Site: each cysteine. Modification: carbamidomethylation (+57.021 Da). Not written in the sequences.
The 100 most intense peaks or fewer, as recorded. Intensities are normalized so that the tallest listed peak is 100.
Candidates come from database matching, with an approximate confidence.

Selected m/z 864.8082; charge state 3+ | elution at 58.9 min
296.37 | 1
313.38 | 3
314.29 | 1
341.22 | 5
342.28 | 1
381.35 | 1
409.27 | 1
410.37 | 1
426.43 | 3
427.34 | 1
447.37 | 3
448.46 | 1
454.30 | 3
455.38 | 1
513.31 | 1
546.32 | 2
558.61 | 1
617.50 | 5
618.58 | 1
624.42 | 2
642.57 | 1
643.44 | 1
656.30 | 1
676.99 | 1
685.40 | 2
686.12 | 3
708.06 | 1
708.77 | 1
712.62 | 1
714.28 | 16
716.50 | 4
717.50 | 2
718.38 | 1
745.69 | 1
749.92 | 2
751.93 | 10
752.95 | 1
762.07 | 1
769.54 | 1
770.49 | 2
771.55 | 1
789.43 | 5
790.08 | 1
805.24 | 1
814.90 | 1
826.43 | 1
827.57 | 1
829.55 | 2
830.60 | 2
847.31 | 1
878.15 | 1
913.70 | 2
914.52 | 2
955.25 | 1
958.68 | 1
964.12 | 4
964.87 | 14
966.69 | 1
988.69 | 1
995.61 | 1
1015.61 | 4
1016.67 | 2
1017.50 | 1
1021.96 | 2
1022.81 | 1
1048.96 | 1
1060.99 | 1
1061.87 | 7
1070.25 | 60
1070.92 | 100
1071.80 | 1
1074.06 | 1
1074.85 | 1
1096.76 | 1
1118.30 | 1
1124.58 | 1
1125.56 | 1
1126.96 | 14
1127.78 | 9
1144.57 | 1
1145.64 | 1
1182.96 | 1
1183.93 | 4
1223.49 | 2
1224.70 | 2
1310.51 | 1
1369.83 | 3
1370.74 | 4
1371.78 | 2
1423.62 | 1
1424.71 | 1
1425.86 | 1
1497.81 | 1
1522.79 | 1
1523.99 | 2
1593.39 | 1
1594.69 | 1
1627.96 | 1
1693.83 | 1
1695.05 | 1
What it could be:
  GGIIIPDTAKEKPQEGEIVAVGSGAR, 99%
PTMs: none
Calculated mass: 2591.3919 Da
Precursor mass error: +4.2 ppm
Bonds covered: 11 of 25
Source protein: Co-chaperonin GroES (groES, B5ZRD7)
Protein positions: 26-51
Protein's organism: Rhizobium leguminosarum
Neutral mass: 2591.403 Da
Stretches of unproven order: G1-I4, T8-K12, P13-E15, G16-E17, G22-R26
Peaks accounted for: y5 = 447.37 | y6 = 546.32 | y7 = 617.50 | y8 = 716.50 | y9 = 829.55 | y11 = 1015.61 | y14 = 1369.83 | y14(2+) = 685.40 | y19(2+) = 964.12 | y20(2+) = 1021.96 | y21(2+) = 1070.25 | y22(2+) = 1126.96 | b4 = 341.22 | b5 = 454.30 | a4 = 313.38 | a5 = 426.43 | y5+i = 448.46 | b5+i = 455.38 | y7+i = 618.58 | y8+i = 717.50 | y11+i = 1016.67

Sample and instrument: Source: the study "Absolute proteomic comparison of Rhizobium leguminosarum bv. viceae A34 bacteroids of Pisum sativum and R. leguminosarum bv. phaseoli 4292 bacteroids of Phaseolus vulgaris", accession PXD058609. Bacteroid proteomes of near isogenic Rhizobium leguminosarum strains were compared between pea nodules (bv. viciae A34) and common bean nodules (bv. phaseoli 4292). Absolute protein abundance was measured with a Hi3 spike-in standard, using three biological replicates each run three times. The sample: material: root nodule bacteroids. The digestion used trypsin. MS instrument: LTQ Orbitrap | fragmentation: CID. MS2 resolution: low (0.5 m/z tolerance).